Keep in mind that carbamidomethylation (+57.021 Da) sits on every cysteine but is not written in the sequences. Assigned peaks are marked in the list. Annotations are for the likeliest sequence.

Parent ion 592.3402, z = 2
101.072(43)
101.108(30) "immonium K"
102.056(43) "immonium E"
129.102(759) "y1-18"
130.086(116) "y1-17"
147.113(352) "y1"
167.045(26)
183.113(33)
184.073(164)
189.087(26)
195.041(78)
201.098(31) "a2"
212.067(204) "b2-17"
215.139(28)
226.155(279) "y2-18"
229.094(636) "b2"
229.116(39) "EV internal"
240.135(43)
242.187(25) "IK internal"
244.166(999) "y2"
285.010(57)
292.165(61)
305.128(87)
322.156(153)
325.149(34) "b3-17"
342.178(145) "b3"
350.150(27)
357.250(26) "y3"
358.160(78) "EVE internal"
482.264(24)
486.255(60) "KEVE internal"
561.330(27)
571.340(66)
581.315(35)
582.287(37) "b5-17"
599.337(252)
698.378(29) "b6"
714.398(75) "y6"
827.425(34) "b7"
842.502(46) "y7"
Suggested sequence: NNIKEVEIPK
How sure: near certain
Mods: none
Formula: C52H90N14O17
Theoretical neutral mass: 1182.6608 Da
Explained intensity: 77%
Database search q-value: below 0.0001
Protein: Leucine-rich repeat domain-containing protein (HMPREF9195_01438, A0AA87NLN1)
Location: 170-179
Measured neutral mass: 1182.666 Da

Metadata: The sample: material: cell pellet. Proteins were proteolysed with trypsin. These spectra were measured on Q Exactive.